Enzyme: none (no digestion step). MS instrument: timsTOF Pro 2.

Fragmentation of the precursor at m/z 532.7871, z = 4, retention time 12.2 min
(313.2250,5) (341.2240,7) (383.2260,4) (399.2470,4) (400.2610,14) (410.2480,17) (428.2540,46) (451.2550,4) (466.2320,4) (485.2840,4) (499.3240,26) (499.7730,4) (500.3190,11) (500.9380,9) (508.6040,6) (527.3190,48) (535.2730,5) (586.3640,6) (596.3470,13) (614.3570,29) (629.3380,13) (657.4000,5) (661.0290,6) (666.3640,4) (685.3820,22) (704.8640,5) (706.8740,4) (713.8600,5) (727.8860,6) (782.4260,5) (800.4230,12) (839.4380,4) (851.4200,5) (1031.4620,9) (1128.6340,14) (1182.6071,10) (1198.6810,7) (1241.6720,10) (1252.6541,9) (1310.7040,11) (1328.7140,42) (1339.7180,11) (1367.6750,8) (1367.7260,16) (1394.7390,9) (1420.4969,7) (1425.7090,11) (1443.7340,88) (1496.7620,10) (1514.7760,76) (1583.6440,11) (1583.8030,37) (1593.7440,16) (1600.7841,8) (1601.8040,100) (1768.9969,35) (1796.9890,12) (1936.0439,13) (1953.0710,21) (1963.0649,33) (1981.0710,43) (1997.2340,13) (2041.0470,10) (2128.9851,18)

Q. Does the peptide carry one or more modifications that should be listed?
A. No.

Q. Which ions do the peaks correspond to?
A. 1601.80 y15 | 1443.73 y13 | 1514.78 y14 | 527.32 b5 | 428.25 b4 | 1981.07 b19 | 1328.71 y12 | 1583.80 y15-H2O | 1769.00 a17 | 1963.06 b19-H2O | 614.36 b6 | 499.32 a5 | 685.38 b7 | 1953.07 a19 | 410.25 b4-H2O | 1128.63 y10 | 400.26 a4 | 596.35 b6-H2O | 629.34 y11++ | 1796.99 b17 | 800.42 b8 | 1310.70 y12-H2O | 1425.71 y13-H2O | 500.32 a5 M+1 | 1496.76 y14-H2O | 341.22 b3 | 586.36 a6 | 661.03 b19+++ | 657.40 a7 | 713.86 y13-NH3++

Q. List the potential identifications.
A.
#1 RLASVSADAEVARRKSVPSE (confident)

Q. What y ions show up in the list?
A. y10, y11, y12, y13, y14 and y15.